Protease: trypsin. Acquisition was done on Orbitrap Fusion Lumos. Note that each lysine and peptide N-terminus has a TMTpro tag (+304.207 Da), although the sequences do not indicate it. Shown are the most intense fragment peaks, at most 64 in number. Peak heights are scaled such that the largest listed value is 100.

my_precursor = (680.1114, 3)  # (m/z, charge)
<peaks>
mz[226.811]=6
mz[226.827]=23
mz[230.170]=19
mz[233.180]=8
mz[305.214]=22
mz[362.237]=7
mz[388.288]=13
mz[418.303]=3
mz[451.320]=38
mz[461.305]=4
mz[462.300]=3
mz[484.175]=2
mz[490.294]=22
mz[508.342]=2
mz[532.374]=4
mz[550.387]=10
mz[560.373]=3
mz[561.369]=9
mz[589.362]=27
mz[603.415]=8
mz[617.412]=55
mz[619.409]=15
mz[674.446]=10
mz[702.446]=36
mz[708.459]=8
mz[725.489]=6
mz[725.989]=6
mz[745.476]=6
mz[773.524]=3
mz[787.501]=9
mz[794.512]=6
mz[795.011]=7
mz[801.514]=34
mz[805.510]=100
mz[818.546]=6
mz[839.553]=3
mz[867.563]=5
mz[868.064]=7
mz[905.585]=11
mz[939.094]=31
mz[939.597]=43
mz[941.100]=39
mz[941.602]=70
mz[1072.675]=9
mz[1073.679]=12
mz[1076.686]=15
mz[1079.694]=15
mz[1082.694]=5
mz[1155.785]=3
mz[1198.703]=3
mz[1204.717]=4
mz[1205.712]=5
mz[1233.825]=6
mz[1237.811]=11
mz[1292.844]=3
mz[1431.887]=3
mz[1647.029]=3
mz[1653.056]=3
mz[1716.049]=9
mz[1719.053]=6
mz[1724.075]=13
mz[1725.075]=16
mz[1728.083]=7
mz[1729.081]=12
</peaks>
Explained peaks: 451.320 -> y1 +K, 550.387 -> y2 +V, 708.459 -> y4 +GT, 805.510 -> y5 +P, 1237.811 -> y6 +K, 619.409 -> y6^2, 725.489 -> y8^2 +LV, 362.237 -> b1 +G, 490.294 -> b2 +Q, 589.362 -> b3 +V, 702.446 -> b4 +L, 801.514 -> b5 +V, 1233.825 -> b6 +K, 617.412 -> b6^2, 794.512 -> b10^2, 532.374 -> y2-H2O, 787.501 -> y5-H2O, 462.300 -> a2, 561.369 -> a3, 773.524 -> a5, 305.214 -> cleaved tag, 725.989 -> y8^2 iso1, 795.011 -> b10^2 iso1
Suggested sequence: GQVLVKPGTVK (0.99)
Modifications: only the fixed ones; Calculated mass: 2037.3132 Da; Precursor error: -0.4 ppm; Bond coverage: 9 of 10; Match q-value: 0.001; Source protein: Elongation factor Tu (tuf, Q6MJ00); Position in protein: 292-302; Residues the ladder does not order: G8-T9